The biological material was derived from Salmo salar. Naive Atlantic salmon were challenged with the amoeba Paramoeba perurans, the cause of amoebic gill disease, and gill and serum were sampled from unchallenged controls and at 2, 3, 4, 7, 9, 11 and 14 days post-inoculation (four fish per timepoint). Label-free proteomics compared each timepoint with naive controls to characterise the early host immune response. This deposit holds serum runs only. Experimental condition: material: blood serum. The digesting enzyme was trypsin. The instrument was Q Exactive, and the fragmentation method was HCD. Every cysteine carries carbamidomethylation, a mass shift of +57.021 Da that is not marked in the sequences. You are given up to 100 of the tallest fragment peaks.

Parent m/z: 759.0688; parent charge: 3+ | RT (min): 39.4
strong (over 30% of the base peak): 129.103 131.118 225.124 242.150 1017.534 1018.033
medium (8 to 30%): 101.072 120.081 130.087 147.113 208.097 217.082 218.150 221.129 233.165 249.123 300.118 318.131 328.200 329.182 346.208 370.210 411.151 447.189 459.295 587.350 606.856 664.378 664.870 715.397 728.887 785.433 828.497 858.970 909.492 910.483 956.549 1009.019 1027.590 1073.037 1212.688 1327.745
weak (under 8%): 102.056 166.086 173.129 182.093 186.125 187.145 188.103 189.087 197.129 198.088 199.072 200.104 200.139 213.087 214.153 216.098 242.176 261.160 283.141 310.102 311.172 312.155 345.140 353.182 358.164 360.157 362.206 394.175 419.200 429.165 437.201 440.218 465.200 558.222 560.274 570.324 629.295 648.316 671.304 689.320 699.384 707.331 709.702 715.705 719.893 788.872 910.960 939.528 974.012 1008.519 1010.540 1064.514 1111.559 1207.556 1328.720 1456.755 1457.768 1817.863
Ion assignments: 101.072 [imm(Q)]; 102.056 [imm(E)]; 120.081 [imm(F)]; 129.103 [y1-H2O]; 130.087 [y1-NH3]; 147.113 [y1]; 186.125 [internal GK]; 188.103 [internal QS-CO]; 189.087 [internal SE-CO]; 198.088 [internal QS-H2O]; 199.072 [internal SE-H2O]; 200.104 [internal AQ]; 200.139 [y2-H2O]; 214.153 [a2]; 216.098 [internal QS]; 217.082 [internal SE]; 218.150 [y2]; 221.129 [internal TF-CO]; 225.124 [b2-NH3]; 233.165 [internal FL-CO]; 242.150 [b2]; 249.123 [internal TF]; 261.160 [internal FL]; 300.118 [internal SET-H2O]; 311.172 [b3-H2O]; 312.155 [b3-NH3]; 318.131 [internal SET]; 328.200 [y3-H2O]; 329.182 [b3]; 345.140 [internal QSE]; 346.208 [y3]; 358.164 [internal LED]; 362.206 [internal TFL]; 370.210 [internal QLQ]; 440.218 [b4-H2O]; 459.295 [y4]; 465.200 [internal SETF]; 570.324 [y5-NH3]; 587.350 [y5]; 606.856 [y11 2+]; 664.378 [y12 2+]; 689.320 [b6-NH3]; 715.397 [y6]; 719.893 [y13-H2O 2+]; 728.887 [y13 2+]; 785.433 [y14 2+]; 828.497 [y7]; 858.970 [y15 2+]; 909.492 [y16 2+]; 939.528 [y8-NH3]; 956.549 [y8]; 974.012 [y17 2+]; 1008.519 [y18-H2O 2+]; 1009.019 [y18-NH3 2+]; 1017.534 [y18 2+]; 1018.033 [y18 2+ isotope]; 1027.590 [y9]; 1073.037 [y19-NH3 2+]; 1212.688 [y11]; 1327.745 [y12]; 1456.755 [y13]; 1457.768 [y13 isotope]
Proposed sequence: IQSETFLEDGKAQLQQIQAK (very high, 99%)
Formula: C99H163N27O34
Monoisotopic mass: 2274.1856 Da
Mass error: -0.4 ppm
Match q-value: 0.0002
Organism: Salmo salar